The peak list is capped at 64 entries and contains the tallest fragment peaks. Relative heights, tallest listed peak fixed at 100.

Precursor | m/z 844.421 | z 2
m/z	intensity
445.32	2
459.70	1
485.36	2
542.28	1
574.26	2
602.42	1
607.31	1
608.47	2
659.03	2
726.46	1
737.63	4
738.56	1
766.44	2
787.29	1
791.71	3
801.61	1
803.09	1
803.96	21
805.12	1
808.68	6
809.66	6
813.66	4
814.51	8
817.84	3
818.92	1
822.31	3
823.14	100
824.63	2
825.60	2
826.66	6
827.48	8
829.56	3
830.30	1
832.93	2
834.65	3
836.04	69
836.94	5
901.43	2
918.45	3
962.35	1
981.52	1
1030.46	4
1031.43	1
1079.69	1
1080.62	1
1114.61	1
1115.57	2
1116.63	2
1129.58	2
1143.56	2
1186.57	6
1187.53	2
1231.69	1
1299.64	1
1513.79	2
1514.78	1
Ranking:
1. (carb)-LSQIGVENTEENRR [90%]
Formula: C67H114N24O27; Theoretical neutral mass: 1686.8285 Da; Matched intensity: 13%; Bonds covered: 4 of 13; Source protein: Fructose-bisphosphate aldolase C (Aldoc, P05063); Protein positions: 44-57; Neutral mass: 1686.827 Da
What each peak is: 574.26 = y(4)+; 766.44 = y(13)++; 803.96 = y(6)+; 805.12 = y(6)+ iso1; 918.45 = y(7)+; 1030.46 = y(8)-NH3+; 1031.43 = y(8)-NH3+ iso1; 1186.57 = y(10)-NH3+; 1187.53 = y(10)-NH3+ iso1

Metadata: The material is from Mus musculus. The protein sample was treated with trypsin for digestion. For these measurements the instrument was Orbitrap Fusion ETD and fragmentation was done by CID. Low-resolution MS/MS; allow 0.5 m/z on fragment masses.